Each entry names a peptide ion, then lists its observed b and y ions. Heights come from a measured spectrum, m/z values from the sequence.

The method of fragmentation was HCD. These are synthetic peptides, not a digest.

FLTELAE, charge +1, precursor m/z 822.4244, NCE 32
(148.060 0.150) = y1
(219.098 0.230) = y2
(261.160 1.000) = b2
(332.182 0.180) = y3
(362.207 0.500) = b3
(461.224 0.070) = y4
(491.250 0.550) = b4
(604.334 0.120) = b5
(675.371 0.040) = b6

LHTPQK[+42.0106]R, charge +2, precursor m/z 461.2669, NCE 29
(175.119 0.060) = y1
(251.150 0.960) = b2
(285.672 0.030) = y4++
(345.224 0.020) = y2
(352.198 0.260) = b3
(404.725 0.280) = y6++
(473.283 0.020) = y3
(570.336 1.000) = y4
(671.383 0.950) = y5
(808.442 0.030) = y6

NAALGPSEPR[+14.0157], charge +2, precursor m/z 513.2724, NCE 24
(186.087 0.340) = b2
(257.124 0.560) = b3
(286.187 0.080) = y2
(300.161 0.040) = y5++
(328.672 0.050) = y6++
(370.208 0.160) = b4
(385.214 0.040) = y7++
(420.732 0.060) = y8++
(427.230 0.080) = b5
(456.251 0.010) = y9++
(599.315 0.380) = y5
(656.336 1.000) = y6
(769.420 0.510) = y7
(840.457 0.230) = y8